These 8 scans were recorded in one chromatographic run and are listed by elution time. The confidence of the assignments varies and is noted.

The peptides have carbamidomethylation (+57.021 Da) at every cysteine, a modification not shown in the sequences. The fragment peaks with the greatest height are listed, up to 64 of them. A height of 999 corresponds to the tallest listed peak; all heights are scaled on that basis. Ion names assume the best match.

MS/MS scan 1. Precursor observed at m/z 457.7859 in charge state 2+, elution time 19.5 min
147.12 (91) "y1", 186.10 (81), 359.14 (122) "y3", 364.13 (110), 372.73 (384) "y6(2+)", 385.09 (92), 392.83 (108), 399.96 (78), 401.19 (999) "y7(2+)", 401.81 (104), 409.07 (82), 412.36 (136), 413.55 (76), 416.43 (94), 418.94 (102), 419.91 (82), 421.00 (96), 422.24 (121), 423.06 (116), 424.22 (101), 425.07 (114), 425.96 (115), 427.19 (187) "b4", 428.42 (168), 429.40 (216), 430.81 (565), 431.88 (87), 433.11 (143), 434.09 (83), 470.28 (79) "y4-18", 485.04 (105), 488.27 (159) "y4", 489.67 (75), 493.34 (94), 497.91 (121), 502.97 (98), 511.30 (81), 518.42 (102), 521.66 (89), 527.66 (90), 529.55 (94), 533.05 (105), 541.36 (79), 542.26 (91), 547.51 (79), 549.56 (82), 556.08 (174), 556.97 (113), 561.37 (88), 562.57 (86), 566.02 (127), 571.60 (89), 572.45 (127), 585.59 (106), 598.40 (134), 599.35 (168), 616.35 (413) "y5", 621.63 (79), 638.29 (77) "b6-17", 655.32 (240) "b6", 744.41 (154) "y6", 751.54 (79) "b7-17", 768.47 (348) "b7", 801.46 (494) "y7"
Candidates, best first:
1. IGKQEVIK 0.99

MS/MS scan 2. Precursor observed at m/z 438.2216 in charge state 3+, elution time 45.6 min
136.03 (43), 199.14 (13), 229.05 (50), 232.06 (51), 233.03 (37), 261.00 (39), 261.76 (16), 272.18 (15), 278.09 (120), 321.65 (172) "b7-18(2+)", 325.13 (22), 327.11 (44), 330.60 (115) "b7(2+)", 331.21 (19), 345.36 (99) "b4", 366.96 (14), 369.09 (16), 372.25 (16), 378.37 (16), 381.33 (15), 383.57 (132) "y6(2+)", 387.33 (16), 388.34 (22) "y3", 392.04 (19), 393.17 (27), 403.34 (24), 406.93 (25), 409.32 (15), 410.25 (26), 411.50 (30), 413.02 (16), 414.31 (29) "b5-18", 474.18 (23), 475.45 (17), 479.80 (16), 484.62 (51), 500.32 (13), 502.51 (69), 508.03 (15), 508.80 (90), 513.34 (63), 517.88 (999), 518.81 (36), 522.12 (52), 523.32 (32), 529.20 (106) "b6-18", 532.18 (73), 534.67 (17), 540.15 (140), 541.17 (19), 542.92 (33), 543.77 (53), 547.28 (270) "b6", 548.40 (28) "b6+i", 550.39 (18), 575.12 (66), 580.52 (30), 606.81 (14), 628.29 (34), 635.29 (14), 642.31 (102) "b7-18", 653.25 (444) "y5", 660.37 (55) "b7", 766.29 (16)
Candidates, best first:
1. ADGTSDLHQLQK 0.75

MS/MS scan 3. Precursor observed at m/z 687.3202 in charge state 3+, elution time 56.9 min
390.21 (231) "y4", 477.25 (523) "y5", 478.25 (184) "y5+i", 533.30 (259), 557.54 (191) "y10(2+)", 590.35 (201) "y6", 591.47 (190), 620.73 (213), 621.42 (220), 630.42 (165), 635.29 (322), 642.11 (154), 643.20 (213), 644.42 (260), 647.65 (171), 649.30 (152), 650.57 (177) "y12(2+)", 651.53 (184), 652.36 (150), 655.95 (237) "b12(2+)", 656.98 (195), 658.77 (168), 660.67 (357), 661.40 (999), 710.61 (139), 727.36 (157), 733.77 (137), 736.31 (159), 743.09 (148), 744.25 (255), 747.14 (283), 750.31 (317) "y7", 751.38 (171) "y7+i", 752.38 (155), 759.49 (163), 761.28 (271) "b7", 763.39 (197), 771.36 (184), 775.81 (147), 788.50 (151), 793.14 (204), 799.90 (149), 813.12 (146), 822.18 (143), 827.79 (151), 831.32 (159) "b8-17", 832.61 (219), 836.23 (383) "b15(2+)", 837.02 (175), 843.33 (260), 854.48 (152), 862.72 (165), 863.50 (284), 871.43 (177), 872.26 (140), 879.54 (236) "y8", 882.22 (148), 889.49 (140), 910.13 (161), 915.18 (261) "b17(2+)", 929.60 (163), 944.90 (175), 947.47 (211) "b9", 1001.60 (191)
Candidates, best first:
1. TAFNNNVSVAYECLSASGR 0.90

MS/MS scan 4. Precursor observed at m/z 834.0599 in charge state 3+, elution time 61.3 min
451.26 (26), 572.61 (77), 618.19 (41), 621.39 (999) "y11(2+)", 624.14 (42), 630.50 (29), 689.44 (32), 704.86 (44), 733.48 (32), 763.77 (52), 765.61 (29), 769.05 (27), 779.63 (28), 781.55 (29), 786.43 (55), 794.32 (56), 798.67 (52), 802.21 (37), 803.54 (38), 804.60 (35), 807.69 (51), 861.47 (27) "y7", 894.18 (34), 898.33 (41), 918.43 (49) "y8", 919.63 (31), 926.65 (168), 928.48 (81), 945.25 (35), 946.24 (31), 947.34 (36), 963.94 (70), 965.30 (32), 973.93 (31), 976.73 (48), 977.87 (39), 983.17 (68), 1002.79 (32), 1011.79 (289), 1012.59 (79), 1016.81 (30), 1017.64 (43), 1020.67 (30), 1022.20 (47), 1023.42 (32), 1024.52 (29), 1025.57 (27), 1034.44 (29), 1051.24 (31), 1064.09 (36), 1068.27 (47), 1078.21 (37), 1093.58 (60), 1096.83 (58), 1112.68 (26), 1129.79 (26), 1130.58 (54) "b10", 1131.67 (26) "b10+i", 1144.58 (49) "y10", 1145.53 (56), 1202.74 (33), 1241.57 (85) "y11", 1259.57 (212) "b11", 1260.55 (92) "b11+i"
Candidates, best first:
1. ADCSNIDKILEPPEGQDEGVWK 0.99

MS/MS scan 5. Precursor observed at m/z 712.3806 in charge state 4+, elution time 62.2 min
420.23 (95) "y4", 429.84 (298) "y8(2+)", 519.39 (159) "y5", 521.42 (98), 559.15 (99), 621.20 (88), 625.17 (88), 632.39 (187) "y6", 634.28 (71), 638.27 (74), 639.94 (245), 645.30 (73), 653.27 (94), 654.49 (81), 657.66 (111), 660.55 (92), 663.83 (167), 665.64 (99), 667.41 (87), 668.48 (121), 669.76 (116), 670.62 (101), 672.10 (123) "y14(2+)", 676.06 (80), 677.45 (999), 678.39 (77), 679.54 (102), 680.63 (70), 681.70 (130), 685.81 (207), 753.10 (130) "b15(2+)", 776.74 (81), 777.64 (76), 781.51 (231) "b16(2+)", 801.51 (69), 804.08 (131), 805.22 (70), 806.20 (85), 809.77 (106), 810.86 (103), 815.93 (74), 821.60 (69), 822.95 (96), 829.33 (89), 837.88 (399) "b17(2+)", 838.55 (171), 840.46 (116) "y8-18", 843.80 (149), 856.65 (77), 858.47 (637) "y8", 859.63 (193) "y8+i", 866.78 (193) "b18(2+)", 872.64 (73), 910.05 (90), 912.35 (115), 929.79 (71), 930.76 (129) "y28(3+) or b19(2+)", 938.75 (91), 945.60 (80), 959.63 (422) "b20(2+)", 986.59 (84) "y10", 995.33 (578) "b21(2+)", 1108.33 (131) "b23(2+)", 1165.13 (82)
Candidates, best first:
1. GHKEIINTIDGVGGLGIGEGAPEIVTGSR 0.90

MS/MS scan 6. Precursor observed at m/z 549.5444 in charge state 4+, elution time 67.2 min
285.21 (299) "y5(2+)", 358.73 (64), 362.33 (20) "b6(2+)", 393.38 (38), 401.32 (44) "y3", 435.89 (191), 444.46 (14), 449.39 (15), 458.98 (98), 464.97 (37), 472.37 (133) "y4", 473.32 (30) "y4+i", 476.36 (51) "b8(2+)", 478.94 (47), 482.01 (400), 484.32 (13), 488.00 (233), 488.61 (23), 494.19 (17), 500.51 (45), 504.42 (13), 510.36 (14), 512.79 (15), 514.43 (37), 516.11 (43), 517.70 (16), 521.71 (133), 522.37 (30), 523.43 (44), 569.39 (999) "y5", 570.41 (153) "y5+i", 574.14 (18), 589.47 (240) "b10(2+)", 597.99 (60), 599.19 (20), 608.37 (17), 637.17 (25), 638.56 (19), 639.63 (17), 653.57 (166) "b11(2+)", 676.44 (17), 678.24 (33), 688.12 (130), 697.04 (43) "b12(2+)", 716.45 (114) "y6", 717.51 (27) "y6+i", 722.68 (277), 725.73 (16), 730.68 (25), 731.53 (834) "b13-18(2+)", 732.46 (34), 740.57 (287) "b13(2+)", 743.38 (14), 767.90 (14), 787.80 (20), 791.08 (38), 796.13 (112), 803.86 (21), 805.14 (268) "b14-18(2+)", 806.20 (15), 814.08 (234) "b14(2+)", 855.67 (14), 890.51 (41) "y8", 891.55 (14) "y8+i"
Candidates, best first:
1. DAQRHDVELLQSSFPAILR 0.99

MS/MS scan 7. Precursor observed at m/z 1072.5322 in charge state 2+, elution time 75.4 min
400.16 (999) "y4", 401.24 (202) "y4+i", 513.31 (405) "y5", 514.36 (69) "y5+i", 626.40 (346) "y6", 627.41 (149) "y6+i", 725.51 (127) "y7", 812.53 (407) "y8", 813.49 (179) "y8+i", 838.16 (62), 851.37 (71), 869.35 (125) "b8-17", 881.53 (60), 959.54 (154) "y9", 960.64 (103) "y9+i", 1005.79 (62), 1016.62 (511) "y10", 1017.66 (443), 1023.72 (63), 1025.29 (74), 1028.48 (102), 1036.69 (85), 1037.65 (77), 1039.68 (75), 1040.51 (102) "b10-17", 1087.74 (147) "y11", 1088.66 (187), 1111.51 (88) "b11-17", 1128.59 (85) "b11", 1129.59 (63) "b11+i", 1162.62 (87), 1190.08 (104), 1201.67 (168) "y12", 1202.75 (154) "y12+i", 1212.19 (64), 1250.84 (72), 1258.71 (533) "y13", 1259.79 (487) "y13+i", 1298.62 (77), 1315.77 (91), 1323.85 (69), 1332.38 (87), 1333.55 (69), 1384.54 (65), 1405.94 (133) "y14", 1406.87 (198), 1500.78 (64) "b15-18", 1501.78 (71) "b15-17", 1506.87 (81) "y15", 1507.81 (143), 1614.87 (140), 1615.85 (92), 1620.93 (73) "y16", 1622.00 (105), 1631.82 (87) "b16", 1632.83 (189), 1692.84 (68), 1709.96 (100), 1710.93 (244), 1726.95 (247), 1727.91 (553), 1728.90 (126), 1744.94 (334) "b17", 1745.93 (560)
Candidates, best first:
1. SFMSANTFGNAGFSVLLPGAR 0.99

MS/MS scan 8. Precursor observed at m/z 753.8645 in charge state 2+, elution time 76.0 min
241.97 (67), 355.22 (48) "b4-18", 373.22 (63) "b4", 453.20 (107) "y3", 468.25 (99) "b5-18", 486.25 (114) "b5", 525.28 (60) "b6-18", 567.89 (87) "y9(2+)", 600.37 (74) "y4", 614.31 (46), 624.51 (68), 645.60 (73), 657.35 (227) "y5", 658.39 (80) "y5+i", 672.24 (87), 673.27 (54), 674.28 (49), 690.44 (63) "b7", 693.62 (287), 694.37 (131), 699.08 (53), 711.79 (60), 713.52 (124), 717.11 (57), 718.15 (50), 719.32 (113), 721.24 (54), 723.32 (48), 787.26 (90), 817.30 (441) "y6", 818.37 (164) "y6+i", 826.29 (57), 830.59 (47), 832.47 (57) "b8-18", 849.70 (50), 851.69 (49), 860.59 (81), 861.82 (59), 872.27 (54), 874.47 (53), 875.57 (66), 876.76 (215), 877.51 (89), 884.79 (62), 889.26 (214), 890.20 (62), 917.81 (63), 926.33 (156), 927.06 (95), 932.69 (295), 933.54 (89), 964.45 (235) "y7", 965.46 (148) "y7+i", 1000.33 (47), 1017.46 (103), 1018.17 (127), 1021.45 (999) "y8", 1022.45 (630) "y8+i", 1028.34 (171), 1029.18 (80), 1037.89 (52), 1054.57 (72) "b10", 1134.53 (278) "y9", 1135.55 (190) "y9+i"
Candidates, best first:
1. TSALLGFCGFMFR 0.99

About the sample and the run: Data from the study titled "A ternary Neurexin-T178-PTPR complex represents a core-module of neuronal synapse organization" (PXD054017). The study covers Mus musculus and Rattus norvegicus. Sample details: material: brain membrane fraction; treatment: affinity purification with anti-GBRG2; method: Orbitrap Elite, CID top10. Enzyme used for proteolysis: trypsin. Fragmented using CID. Expect fragment mass errors of up to 0.5 m/z.